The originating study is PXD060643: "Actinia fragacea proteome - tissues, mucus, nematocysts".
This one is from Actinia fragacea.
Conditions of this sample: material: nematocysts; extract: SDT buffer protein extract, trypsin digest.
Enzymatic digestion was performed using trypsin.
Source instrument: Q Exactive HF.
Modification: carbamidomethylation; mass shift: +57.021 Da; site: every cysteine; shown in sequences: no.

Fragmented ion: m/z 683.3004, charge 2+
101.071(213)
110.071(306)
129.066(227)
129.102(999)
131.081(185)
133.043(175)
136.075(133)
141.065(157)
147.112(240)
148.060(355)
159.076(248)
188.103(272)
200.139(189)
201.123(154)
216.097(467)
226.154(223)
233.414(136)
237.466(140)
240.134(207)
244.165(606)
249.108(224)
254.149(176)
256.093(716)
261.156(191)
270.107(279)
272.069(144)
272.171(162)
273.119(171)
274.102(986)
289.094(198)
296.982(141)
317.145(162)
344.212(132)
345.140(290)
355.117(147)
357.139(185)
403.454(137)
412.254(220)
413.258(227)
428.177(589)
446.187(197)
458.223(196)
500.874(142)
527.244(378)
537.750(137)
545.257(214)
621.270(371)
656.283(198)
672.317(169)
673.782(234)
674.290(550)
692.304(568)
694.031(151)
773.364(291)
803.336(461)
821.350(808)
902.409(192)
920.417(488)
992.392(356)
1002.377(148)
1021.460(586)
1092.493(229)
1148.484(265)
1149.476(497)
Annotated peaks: 131.081 a2, 141.065 b2-H2O, 148.060 y1, 159.076 b2, 200.139 internal-AK, 201.123 internal-TV, 249.108 y2, 256.093 b3-H2O, 274.102 b3, 317.145 a4, 345.140 b4, 428.177 b5-H2O, 446.187 b5, 458.223 internal-EAKE, 527.244 b6-H2O, 537.750 y10-H2O^2, 545.257 b6, 621.270 y5, 656.283 b7-H2O, 674.290 b7, 692.304 y6, 803.336 y7-H2O, 821.350 y7, 902.409 y8-H2O, 920.417 y8, 1021.460 y9, 1092.493 y10
Candidate sequences:
1. ASDATVEAKEDTE [90%]
Mods: none
Molecular formula: C54H88N14O27
Monoisotopic mass: 1364.5943 Da
Explained intensity: 52%
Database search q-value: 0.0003
Precursor neutral mass: 1364.586 Da